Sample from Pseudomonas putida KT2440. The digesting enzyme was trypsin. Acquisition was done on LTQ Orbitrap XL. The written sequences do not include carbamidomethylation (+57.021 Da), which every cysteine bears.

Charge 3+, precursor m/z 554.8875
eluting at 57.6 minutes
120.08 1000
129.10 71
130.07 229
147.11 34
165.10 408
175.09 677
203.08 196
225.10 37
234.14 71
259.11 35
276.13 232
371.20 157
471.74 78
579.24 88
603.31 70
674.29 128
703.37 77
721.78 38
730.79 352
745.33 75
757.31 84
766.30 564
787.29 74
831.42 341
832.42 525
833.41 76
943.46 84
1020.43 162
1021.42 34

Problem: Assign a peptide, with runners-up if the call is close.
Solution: MAGMDHGSMAGMDHSK
Posterior probability: 0.99

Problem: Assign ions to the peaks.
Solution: 147.11 y1 +K; 234.14 y2 +S; 371.20 y3 +H; 674.29 y6 +GMD; 745.33 y7 +A; 1020.43 y10 +GSM; 579.24 y11^2+ +H; 730.79 y14^2+ +GMD; 766.30 y15^2+ +A; 203.08 b2 +MA; 787.29 b8; 129.10 y1-18; 721.78 y14-18^2+; 757.31 y15-18^2+; 175.09 a2; 225.10 int HS

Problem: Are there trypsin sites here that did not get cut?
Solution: None present.